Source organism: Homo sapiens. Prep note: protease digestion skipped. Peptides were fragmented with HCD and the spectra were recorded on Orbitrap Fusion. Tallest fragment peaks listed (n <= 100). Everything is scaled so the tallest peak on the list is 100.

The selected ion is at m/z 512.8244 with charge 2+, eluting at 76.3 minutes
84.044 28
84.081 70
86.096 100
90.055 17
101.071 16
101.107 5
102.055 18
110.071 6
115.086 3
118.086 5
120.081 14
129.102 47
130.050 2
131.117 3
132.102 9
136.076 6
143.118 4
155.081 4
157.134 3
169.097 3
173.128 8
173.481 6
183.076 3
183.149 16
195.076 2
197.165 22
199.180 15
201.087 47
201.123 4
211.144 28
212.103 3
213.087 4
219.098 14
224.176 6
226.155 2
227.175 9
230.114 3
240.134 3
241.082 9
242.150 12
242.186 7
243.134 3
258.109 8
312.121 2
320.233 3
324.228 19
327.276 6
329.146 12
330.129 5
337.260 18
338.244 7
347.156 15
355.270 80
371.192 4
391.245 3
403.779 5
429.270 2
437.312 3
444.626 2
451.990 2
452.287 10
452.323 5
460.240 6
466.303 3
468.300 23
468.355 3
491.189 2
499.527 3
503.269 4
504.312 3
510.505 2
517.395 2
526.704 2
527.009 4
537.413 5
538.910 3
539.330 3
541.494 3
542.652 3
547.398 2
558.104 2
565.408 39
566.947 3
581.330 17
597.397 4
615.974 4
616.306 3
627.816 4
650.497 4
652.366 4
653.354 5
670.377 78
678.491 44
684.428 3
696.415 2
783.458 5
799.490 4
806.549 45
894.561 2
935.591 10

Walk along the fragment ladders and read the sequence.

The precursor at m/z 512.8244 with charge 2+ has a neutral mass of 1023.634 Da.

Beginning at water plus a proton (19.018), read the y ions from the C-terminus:
y1 90.055: +71.037 = A
y2 219.098: +129.043 = E
y3 347.156: +128.058 = Q
y4 460.240: +113.084 = L/I
y6 670.377: +210.137 = a gap consistent with L/I + P
y7 783.458: +113.081 = L/I
Subtracting the last y ion from MH+: 241.18 = a gap consistent with K + L/I

Here is the b series, read from the N-terminus and starting from a proton (1.007):
b2 242.186: +241.179 = a gap consistent with K + L/I
b3 355.270: +113.084 = L/I
b4 452.323: +97.053 = P
b5 565.408: +113.085 = L/I
b6 678.491: +113.083 = L/I
b7 806.549: +128.058 = Q
b8 935.591: +129.042 = E
Last b -> MH+ - H2O (whole peptide): 71.04 = A

Putting the steps together: {241.179}LPLLQEA. This is not a full sequence. Leu and Ile weigh the same, so both are written L.

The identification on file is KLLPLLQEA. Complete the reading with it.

241.179 Da is KL, whose residues add up to 241.179.
Peptide mass: 1023.633 Da (calculated).

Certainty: high, 99%
Fragment ions: 90.06 is y1 +A, 219.10 is y2 +E, 347.16 is y3 +Q, 460.24 is y4 +L, 670.38 is y6 +PL, 783.46 is y7 +L, 242.19 is b2 +KL, 355.27 is b3 +L, 452.32 is b4 +P, 565.41 is b5 +L, 678.49 is b6 +L, 806.55 is b7 +Q, 403.78 is b7 2+, 935.59 is b8 +E, 468.30 is b8 2+, 201.09 is y2-H2O, 329.15 is y3-H2O, 330.13 is y3-NH3, 652.37 is y6-H2O, 653.35 is y6-NH3, 224.18 is b2-H2O, 337.26 is b3-H2O, 338.24 is b3-NH3, 547.40 is b5-H2O, 101.11 is a1, 327.28 is a3, 537.41 is a5, 650.50 is a6, 504.31 is precursor-NH3 2+, 183.15 is int. LP-CO, 199.18 is int. LL-CO, 211.14 is int. LP, 227.18 is int. LL, 230.11 is int. QE-CO, 242.15 is int. LQ, 258.11 is int. QE, 324.23 is int. LLP, 371.19 is int. LQE, 437.31 is int. LLPL, 452.29 is int. PLLQ, 581.33 is int. PLLQE, 84.04 is imm. E-H2O, 84.08 is imm. K-NH3, 86.10 is imm. L/I, 101.07 is imm. Q, 102.06 is imm. E